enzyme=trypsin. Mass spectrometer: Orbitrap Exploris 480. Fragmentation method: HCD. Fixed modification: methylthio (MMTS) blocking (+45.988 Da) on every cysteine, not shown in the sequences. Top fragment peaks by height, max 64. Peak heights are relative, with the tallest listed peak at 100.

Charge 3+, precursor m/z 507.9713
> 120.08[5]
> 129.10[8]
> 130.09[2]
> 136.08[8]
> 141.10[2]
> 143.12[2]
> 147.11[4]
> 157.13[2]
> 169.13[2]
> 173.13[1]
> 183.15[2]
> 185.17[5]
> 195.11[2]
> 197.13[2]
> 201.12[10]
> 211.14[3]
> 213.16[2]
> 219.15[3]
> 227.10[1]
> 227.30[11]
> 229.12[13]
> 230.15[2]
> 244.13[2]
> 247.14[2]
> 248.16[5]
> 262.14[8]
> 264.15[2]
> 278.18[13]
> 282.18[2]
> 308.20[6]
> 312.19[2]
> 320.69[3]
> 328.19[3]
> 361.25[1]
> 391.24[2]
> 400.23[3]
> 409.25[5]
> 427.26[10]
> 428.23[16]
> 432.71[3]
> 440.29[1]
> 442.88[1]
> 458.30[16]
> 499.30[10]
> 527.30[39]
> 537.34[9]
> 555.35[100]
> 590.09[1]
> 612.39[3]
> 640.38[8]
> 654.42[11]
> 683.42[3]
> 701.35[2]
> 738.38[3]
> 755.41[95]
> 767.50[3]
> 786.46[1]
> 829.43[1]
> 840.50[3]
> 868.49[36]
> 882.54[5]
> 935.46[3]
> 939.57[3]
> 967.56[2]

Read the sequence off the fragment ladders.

Precursor neutral mass is 1520.892 Da (m/z 507.9713, charge state 3+).

y ions read from the C-terminal end; the starting point is water plus a proton (19.018):
y1 147.11: +128.09 = K
y2 248.16: +101.05 = T
y3 361.25: +113.09 = L/I
y4 458.30: +97.05 = P
y5 555.35: +97.05 = P
y6 654.42: +99.07 = V
y7 767.50: +113.08 = L/I
y8 882.54: +115.04 = D
Last y -> MH+ (whole peptide): 639.36 = an open gap

For the b series, read from the N-terminus and start from a proton (1.007):
b 428.23: +427.22 = an open gap
b 527.30: +99.07 = V
b 640.38: +113.08 = L/I
b 755.41: +115.03 = D
b 868.49: +113.08 = L/I
b 967.56: +99.07 = V

These singly charged ions give only part of the sequence: [427.22]VLDLVPPLTK. Each L may be isoleucine.

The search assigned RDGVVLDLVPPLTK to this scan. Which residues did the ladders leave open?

Gap 427.22 -> RDGV (427.218)
Whole peptide: calculated 1520.893 Da, measured 1520.892.

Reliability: 0.99
Peaks accounted for:
y5	555.35
b7	755.41
b5	527.30
b8	868.49
y4	458.30
b4	428.23
y5^2	278.18
internal-LD	229.12
y6	654.42
a5	499.30
internal-VVLD	427.26
internal-LD-CO	201.12
y5-H2O	537.34
b6	640.38
y1-H2O	129.10
internal-PPL	308.20
internal-PPLT	409.25
y2	248.16
internal-VL-CO	185.17
y8	882.54
y1	147.11
a6	612.39
b7-NH3	738.38
a4	400.23
a8	840.50
internal-VLD	328.19
internal-PL	211.14
b6^2	320.69
y7	767.50
a9	939.57
internal-PLT	312.19
y1-NH3	130.09
b9	967.56
internal-PP	195.11
internal-PL-CO	183.15
y2-H2O	230.15
internal-VL	213.16
internal-VP	197.13
internal-VP-CO	169.13
b5^2	264.15
y3	361.25
y4-H2O	440.29